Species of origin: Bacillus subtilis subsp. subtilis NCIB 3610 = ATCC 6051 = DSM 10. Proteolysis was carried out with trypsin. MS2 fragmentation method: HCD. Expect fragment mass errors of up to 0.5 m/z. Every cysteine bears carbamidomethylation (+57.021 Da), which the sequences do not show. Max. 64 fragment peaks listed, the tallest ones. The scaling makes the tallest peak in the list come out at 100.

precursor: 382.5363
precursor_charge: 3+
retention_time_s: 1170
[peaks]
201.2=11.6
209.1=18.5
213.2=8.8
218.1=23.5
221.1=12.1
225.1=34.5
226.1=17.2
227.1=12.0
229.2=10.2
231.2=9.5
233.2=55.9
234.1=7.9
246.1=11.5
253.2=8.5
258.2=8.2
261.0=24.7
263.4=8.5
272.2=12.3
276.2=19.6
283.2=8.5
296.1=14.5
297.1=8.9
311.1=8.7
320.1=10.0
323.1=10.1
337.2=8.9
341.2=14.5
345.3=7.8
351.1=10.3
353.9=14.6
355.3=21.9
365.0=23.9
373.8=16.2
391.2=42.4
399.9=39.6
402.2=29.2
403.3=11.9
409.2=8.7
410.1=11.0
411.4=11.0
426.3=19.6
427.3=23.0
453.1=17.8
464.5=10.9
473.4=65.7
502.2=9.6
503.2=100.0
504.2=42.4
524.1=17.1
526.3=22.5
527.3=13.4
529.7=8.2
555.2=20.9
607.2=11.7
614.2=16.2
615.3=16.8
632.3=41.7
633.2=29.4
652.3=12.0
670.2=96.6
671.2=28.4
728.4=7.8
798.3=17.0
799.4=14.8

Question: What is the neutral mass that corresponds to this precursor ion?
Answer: Multiplying (m/z − 1.00728) by 3 gives a neutral mass of 1144.587 Da.

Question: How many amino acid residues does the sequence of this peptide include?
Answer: Residues: 10.

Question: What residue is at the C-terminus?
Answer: K = lysine.

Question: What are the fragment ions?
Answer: 218.1 y2 +AK, 355.3 y3 +H, 426.3 y4 +A, 555.2 y5 +E, 670.2 y6 +D, 798.3 y7 +K, 399.9 y7^2, 473.4 y8^2 +F, 529.7 y9^2 +I, 201.2 b2 +SI, 296.1 b5^2 +FKD, 671.2 y6+i

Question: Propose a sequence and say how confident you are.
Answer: SIFKDEAHAK (99%)

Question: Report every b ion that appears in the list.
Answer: b2 and b5.

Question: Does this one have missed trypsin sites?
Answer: Uncut after K4; total 1.

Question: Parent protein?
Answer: Uncharacterized protein YtxK (ytxK, P37876), residues 273 to 282.